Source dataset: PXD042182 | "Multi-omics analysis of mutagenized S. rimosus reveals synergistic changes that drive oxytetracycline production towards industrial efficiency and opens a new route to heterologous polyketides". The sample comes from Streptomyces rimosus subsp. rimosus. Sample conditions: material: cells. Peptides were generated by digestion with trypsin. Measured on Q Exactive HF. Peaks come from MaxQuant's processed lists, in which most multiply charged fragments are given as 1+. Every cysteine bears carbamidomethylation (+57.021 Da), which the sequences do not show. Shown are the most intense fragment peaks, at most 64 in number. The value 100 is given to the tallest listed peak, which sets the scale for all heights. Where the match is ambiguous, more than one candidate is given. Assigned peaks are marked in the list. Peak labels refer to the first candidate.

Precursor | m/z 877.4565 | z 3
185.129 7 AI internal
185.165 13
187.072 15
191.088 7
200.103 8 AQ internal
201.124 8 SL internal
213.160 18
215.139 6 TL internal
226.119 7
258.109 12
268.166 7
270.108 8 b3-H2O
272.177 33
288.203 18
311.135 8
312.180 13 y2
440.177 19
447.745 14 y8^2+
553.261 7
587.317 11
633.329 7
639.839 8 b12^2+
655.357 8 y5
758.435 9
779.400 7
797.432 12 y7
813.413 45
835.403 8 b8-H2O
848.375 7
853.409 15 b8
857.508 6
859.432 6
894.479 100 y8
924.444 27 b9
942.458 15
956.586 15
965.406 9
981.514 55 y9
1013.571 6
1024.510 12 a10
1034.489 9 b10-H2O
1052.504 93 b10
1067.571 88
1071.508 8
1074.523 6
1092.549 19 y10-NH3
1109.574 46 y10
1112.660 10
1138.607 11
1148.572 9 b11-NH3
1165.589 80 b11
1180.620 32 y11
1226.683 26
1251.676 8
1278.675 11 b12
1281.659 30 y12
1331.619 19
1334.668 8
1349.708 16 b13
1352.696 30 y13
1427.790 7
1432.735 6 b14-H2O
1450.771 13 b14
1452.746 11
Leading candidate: DTAIHDSLAQLLATAQSPAATLEHR
ID confidence: confident, 98%
Also possible: none
Mods: none | Formula: C112H184N34O39 | Calculated mass: 2629.3460 Da | Bond coverage: 13 of 24 | Protein match: Phosphoserine phosphatase RsbU (rsbU1, A0ABY3YRT9) | Species: Streptomyces rimosus | Stretches of unproven order: D1-L8, T21-E23, H24-R25